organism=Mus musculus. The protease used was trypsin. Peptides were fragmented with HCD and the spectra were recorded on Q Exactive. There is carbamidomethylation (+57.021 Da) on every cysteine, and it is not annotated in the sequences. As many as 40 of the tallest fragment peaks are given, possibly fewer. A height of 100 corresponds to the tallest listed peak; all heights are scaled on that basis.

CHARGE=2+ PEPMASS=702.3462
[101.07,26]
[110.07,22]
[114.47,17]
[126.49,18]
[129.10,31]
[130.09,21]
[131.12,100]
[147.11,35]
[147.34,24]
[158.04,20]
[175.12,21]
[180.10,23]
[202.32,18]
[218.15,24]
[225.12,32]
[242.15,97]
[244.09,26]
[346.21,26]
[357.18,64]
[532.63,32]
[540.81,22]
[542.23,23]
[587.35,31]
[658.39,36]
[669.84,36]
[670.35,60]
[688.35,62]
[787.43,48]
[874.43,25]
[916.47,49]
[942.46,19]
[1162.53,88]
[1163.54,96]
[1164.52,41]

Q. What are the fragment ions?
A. 101.07 = immonium Q | 129.10 = y1-H2O | 130.09 = y1-NH3 | 147.11 = y1 | 218.15 = y2 | 225.12 = b2-NH3 | 242.15 = b2 | 244.09 = QD internal | 346.21 = y3 | 357.18 = b3 | 587.35 = y5 | 658.39 = y6 | 787.43 = y7 | 916.47 = y8 | 1162.53 = y10 | 1163.54 = y10 M+1

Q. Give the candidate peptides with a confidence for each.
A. LQDMEEALQQAK
Assignment confidence: 99%
Also possible: none

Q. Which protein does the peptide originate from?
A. Keratin, type II cytoskeletal 1b (Krt77, Q6IFZ6), residues 431 to 442.

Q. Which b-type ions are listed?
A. b2 and b3.

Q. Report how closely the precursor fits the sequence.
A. We calculate m/z 702.3454, so the error is +1.2 ppm.

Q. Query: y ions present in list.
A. y1, y2, y3, y5, y6, y7, y8 and y10.